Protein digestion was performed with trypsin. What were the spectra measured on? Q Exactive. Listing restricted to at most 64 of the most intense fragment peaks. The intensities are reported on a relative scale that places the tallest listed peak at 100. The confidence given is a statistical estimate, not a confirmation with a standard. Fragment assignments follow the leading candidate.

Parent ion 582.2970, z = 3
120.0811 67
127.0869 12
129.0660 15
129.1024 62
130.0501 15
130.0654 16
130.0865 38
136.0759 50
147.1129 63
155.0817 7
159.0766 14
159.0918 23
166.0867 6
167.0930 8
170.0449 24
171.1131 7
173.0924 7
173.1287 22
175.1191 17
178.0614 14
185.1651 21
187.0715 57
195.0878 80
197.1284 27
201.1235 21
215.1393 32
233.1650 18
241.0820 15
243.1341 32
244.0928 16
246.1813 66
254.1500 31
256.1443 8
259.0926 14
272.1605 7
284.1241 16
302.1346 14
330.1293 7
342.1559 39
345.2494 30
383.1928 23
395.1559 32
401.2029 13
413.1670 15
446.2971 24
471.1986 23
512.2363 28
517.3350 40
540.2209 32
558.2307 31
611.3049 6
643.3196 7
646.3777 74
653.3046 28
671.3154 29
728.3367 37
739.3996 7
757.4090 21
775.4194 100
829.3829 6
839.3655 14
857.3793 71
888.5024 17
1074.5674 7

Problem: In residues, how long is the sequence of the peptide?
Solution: Peptide length = 16 residues.

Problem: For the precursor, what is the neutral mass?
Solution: The calculation (m/z − 1.00728) × 3 returns 1743.869 Da.

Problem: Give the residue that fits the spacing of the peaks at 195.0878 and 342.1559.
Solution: Observed difference: 147.0681. Matching residue: phenylalanine (F). Residue mass: 147.0684.

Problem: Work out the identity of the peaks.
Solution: 147.1129 -> y1 | 246.1813 -> y2 | 345.2494 -> y3 | 173.1287 -> y3^2 | 446.2971 -> y4 | 517.3350 -> y5 | 646.3777 -> y6 | 775.4194 -> y7 | 888.5024 -> y8 | 1074.5674 -> y10 | 195.0878 -> b2 | 342.1559 -> b3 | 471.1986 -> b4 | 558.2307 -> b5 | 671.3154 -> b6 | 728.3367 -> b7 | 857.3793 -> b8 | 129.1024 -> y1-18 | 130.0865 -> y1-17 | 215.1393 -> y4-17^2 | 757.4090 -> y7-18 | 540.2209 -> b5-18 | 653.3046 -> b6-18 | 839.3655 -> b8-18 | 167.0930 -> a2 | 643.3196 -> a6 | 829.3829 -> a8 | 155.0817 -> internal AT-18 | 159.0766 -> internal GE-28 | 171.1131 -> internal IG | 173.0924 -> internal AT | 187.0715 -> internal GE | 201.1235 -> internal SI | 241.0820 -> internal EE-18 | 243.1341 -> internal EI | 254.1500 -> internal ATV-18 | 259.0926 -> internal EE | 272.1605 -> internal ATV | 284.1241 -> internal EAT-18 | 302.1346 -> internal EAT | 330.1293 -> internal EEA | 401.2029 -> internal EATV | 120.0811 -> imm. F

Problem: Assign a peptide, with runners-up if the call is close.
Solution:
* GHFESIGEIEEATVVK [99%]

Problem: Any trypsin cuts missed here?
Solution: Missed cleavages: none.

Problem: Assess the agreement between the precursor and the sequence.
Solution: By calculation the m/z is 582.2966, which means an error of +0.7 ppm.